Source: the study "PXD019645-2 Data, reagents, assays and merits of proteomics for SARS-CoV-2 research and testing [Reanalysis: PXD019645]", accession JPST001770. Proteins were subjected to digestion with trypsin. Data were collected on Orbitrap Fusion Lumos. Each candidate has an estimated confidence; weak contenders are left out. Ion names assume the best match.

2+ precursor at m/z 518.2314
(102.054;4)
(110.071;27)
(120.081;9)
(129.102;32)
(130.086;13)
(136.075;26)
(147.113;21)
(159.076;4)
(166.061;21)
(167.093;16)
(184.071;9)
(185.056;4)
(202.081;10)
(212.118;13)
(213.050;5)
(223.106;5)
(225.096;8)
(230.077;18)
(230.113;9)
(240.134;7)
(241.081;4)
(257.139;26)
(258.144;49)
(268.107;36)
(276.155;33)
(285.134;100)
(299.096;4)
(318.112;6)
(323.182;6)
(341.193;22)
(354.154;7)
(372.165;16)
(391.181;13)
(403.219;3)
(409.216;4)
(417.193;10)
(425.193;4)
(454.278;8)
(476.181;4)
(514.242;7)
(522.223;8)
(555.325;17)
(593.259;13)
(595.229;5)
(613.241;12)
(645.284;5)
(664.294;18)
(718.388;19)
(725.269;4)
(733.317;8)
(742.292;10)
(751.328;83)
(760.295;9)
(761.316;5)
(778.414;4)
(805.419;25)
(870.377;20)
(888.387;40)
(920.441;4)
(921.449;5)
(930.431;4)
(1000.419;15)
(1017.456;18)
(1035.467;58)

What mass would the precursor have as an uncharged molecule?
1034.448 Da = 2 × (m/z − 1.00728).

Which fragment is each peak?
b2	285.134
y7	751.328
y2-H2O	258.144
y8	888.387
y2	276.155
y1-H2O	129.102
imm. H	110.071
a2	257.139
y1	147.113
y8-H2O	870.377
y6	664.294
b3	372.165
y3	391.181
y1-NH3	130.086
y5	593.259
b7-H2O	742.292
imm. F	120.081
internal SAA	230.113
internal HS	225.096
y7-H2O	733.317
y4	522.223
b3-H2O	354.154
b5	514.242
internal AMD	318.112
b6	645.284
imm. E	102.054
b4-H2O	425.193
internal SA	159.076

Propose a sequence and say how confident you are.
* FHSAAMDEK [secure]

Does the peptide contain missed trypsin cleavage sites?
It has none.

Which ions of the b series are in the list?
b2, b3, b5 and b6.

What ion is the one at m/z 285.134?
m/z 285.134 corresponds to b2, i.e. the first 2 residues (FH), charge 1+.

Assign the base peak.
The peak at m/z 285.134 comes from b2, that is, the first 2 residues (FH), charge 1+.